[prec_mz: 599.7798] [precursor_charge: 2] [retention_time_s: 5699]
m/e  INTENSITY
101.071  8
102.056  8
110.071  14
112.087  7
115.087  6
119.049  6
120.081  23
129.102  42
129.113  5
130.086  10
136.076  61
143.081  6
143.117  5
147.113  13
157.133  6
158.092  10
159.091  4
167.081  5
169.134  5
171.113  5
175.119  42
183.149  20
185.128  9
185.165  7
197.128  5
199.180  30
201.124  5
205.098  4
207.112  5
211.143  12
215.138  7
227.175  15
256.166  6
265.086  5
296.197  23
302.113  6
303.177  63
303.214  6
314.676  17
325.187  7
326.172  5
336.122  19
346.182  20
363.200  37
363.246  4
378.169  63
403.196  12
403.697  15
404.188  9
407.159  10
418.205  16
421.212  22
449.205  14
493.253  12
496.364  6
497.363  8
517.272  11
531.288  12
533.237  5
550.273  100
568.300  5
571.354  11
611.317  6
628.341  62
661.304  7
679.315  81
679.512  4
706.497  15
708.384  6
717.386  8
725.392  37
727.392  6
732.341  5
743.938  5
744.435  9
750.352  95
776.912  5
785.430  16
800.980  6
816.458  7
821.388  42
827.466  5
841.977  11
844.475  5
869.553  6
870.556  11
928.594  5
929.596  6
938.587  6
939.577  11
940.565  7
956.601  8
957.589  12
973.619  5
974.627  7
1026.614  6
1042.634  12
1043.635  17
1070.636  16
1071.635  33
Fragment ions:
102.056  immonium E
112.087  immonium R-NH3
120.081  immonium F
129.113  immonium R
158.092  y1-NH3
175.119  y1
256.166  internal-LAA
265.086  b2
336.122  internal-C[Trioxidation]LA
346.182  y3
378.169  b3
407.159  internal-C[Trioxidation]LAA
421.212  a4
449.205  b4
493.253  y4
550.273  y5
661.304  y6-H2O
679.315  y6
732.341  y7-H2O
750.352  y7
821.388  y8
Peptide call: LC[Trioxidation]LAAEGFGNR, 90%
Mods: trioxidation on C2
Monoisotopic mass: 1197.5448 Da
Error: +0.2 ppm
Matched intensity: 38%
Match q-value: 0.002
Precursor neutral mass: 1197.545 Da
Order not fixed by the main ion series: L1-C2, G9-N10

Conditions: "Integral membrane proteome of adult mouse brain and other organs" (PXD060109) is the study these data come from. The sample was obtained from Mus musculus. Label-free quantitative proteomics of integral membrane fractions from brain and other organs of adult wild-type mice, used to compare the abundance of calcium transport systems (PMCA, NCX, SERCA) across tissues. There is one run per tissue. Recorded for this sample: genotype: wild type; material: skeletal muscle; extract: integral membrane fraction (carbonate-extracted); time: adult. Digest: trypsin.